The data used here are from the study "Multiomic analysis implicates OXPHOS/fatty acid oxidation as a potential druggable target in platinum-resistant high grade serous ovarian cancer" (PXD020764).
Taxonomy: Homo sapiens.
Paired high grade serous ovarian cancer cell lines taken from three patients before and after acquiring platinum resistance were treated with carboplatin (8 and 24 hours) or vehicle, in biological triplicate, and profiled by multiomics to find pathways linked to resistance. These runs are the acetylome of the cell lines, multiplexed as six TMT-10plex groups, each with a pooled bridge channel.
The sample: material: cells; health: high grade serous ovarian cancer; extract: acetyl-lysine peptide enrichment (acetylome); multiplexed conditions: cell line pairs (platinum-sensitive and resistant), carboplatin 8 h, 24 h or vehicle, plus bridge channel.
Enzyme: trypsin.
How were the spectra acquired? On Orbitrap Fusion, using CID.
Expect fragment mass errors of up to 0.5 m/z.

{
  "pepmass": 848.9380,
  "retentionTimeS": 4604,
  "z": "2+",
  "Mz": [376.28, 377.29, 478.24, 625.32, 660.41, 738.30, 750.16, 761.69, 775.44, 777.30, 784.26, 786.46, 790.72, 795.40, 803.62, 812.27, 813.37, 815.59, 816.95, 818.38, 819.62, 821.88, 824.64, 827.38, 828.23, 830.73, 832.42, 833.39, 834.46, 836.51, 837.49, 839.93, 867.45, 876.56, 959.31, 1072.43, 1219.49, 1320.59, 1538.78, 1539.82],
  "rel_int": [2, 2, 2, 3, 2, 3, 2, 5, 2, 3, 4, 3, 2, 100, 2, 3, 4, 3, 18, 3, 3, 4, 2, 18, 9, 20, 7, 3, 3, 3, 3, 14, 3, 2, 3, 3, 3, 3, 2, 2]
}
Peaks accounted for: y6 (830.73); y7 +E (959.31); y8 +I (1072.43); y9 +F (1219.49); y10 +T (1320.59); b1 +(tmt)-F (377.29); b2 +T (478.24); b3 +F (625.32); b4 +I (738.30); b5 +E (867.45); y6-H2O (812.27); y6-NH3 (813.37); parent-H2O²⁺ (839.93)
Match: (tmt)-FTFIEK(ac)C(cam)NNPR
Confidence: 99%
Other possibilities: none in contention
PTMs: a TMT 6/10/11-plex tag on the N-terminus, acetylation on K6 and carbamidomethylation on C7; Organism: Homo sapiens; Residues whose order the peaks leave open: K6-R11